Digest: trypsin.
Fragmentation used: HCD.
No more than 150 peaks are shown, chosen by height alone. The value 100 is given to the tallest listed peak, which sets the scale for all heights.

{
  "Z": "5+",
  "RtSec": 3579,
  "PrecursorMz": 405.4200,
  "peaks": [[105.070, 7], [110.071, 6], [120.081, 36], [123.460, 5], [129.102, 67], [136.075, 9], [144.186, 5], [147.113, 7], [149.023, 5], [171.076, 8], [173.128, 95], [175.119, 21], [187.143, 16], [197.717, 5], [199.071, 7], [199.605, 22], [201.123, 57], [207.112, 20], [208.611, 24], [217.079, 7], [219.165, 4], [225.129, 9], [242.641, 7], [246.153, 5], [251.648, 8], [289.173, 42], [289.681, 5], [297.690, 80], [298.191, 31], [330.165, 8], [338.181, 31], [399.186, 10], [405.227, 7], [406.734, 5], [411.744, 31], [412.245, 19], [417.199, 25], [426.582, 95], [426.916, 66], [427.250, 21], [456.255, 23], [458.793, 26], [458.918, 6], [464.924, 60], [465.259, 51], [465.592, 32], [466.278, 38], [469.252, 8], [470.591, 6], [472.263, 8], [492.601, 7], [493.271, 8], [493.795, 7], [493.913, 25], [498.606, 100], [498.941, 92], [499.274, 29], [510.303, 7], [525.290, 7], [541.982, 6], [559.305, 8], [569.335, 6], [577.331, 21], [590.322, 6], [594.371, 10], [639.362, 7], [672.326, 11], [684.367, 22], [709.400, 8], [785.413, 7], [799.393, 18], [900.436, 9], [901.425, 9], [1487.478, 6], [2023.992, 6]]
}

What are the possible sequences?
TVESITDIRADIDKKYR
ID confidence: 0.99

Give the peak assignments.
498.606	y12+++
173.128	a2+
426.582	y10+++
498.941	y12+++ M+1
297.690	y4++
426.916	y10+++ M+1
464.924	y11+++
201.123	b2+
465.259	y11+++ M+1
289.173	y4-NH3++
466.278	y3+
465.592	y11+++ M+2
298.191	y4++ M+1
338.181	y2+
411.744	y6++
499.274	y12+++ M+2
417.199	b4+
456.255	int DIRA
175.119	y1+
427.250	y10+++ M+2
412.245	y6++ M+1
399.186	b4-H2O+
594.371	y4+
136.075	Imm-Y
225.129	y3-NH3++
709.400	y5+
330.165	b3+
639.362	y10++
199.071	int ES-H2O
217.079	int ES

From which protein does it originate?
Lysosome-associated membrane glycoprotein 1 (LAMP1, P11279), residues 138 to 154.

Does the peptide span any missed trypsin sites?
Cleavage was missed after R9, K14 and K15, for a total of 3.